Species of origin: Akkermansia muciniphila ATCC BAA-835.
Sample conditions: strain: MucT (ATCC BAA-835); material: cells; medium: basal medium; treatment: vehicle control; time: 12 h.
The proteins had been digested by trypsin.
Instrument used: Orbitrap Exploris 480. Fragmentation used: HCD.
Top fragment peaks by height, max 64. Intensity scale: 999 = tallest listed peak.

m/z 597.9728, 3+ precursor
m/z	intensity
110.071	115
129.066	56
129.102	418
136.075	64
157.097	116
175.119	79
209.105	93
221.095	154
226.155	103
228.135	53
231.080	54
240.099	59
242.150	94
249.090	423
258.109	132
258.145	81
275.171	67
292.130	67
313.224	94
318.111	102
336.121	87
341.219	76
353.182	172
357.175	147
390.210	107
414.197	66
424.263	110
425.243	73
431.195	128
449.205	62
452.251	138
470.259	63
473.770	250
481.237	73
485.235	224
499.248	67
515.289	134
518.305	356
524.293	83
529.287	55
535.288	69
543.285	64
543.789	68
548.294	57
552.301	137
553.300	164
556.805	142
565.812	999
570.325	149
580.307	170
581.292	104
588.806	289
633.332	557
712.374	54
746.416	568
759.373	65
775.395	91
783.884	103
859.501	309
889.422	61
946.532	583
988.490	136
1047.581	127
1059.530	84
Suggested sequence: PKYQYTALDHKGDQK
Estimated confidence: 0.90
Could also be: -
Modifications: none
Molecular formula: C80H122N22O25
Calculated monoisotopic mass: 1790.8951 Da
Intensity explained: 11%
Bonds covered: 3 of 14
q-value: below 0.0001
Species: Akkermansia muciniphila
Neutral mass: 1790.897 Da
Labelled peaks:
Imm-H: 110.071
y1-H2O: 129.102
Imm-Y: 136.075
b2: 226.155
y2-NH3: 258.145
y2: 275.171
y6: 712.374
b13^2: 759.373
y13^2: 783.884
Looks chimeric with: M[Oxidation]TSLIDKNTR [z=2] - y1 175.119, b2 249.090, b3 336.121, y3 390.210, b4 449.205, y4 518.305, y5 633.332, y6 746.416, y7 859.501, y8 946.532, y9 1047.581